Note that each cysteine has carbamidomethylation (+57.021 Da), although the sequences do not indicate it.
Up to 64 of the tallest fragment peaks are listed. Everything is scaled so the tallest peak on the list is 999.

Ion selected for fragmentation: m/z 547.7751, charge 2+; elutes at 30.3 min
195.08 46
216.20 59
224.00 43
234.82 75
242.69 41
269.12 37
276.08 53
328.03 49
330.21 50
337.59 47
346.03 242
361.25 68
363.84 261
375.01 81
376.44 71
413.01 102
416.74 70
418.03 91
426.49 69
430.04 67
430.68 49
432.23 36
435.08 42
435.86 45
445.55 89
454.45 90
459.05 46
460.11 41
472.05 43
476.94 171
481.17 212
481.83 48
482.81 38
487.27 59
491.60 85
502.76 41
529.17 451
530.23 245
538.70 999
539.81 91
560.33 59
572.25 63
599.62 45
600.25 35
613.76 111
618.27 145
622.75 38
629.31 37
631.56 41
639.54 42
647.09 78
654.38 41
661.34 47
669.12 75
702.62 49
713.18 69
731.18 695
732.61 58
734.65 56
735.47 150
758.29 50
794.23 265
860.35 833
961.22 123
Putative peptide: DGKFGLIETD
Reliability: 0.99
PTMs: none | Elemental formula: C48H75N11O18 | Calculated mass: 1093.5292 Da | Precursor error: +5.9 ppm | Matched intensity: 56% | Cleavages seen: 6 of 9 | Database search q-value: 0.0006 | From protein: Ribosome hibernation promoting factor (hpf, A0A2T5IMJ6) | Protein positions: 176-185
Fragment annotation:
195.08 46 none
216.20 59 none
224.00 43 none
234.82 75 y2
242.69 41 none
269.12 37 none
276.08 53 none
328.03 49 none
330.21 50 none
337.59 47 none
346.03 242 y3-H2O
361.25 68 none
363.84 261 y3
375.01 81 none
376.44 71 none
413.01 102 none
416.74 70 none
418.03 91 none
426.49 69 none
430.04 67 b4-H2O
430.68 49 none
432.23 36 none
435.08 42 none
435.86 45 none
445.55 89 none
454.45 90 none
459.05 46 y4-H2O
460.11 41 none
472.05 43 none
476.94 171 y4
481.17 212 b9^2 or y9-H2O^2
481.83 48 none
482.81 38 none
487.27 59 none
491.60 85 none
502.76 41 none
529.17 451 none
530.23 245 none
538.70 999 prec-H2O^2
539.81 91 none
560.33 59 none
572.25 63 none
599.62 45 none
600.25 35 b6-H2O
613.76 111 none
618.27 145 b6
622.75 38 none
629.31 37 none
631.56 41 none
639.54 42 none
647.09 78 y6
654.38 41 none
661.34 47 none
669.12 75 none
702.62 49 none
713.18 69 b7-H2O
731.18 695 b7
732.61 58 none
734.65 56 none
735.47 150 none
758.29 50 none
794.23 265 y7
860.35 833 b8
961.22 123 b9

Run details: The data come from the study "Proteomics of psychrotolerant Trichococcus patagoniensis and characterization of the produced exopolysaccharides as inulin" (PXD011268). Taxon: Trichococcus patagoniensis. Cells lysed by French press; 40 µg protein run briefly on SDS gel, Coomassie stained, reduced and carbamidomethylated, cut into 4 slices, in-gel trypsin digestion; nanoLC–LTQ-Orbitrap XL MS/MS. Experimental condition: strain: DSM 18806T; material: cells; treatment: growth at 0 °C; extract: French press lysate, in-gel tryptic digest; fraction: gel slice d. The proteins were cleaved with trypsin. Fragmentation method: CID. Low-resolution MS/MS; allow 0.5 m/z on fragment masses.